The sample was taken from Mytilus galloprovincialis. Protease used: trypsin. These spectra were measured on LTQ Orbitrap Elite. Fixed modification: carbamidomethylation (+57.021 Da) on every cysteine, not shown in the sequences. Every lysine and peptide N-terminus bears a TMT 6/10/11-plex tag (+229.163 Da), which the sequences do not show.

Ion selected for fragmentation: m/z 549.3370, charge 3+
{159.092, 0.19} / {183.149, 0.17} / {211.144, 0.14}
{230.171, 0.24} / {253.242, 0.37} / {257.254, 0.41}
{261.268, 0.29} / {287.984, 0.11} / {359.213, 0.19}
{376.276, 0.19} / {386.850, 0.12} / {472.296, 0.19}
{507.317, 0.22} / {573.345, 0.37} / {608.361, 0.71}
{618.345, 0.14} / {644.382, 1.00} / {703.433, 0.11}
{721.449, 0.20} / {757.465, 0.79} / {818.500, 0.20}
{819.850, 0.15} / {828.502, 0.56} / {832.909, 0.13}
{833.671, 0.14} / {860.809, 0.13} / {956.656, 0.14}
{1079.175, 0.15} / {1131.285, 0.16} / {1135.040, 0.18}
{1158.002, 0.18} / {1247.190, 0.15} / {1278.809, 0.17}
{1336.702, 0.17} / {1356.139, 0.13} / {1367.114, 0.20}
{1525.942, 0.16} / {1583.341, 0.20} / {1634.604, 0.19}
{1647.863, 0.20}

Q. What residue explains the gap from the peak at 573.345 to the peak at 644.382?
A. The separation is 71.037, consistent with alanine (A) at residue mass 71.037.

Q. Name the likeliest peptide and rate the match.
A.
  EITALAPLTMK | 0.99

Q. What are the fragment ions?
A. PL-CO internal 183.15 | PL internal 211.14 | intact tag 230.17 | b1 359.21 | y1 376.28 | b2 472.30 | y2 507.32 | b3 573.35 | y3 608.36 | b4 644.38 | y4-H2O 703.43 | y4 721.45 | b5 757.47 | y5 818.50 | b6 828.50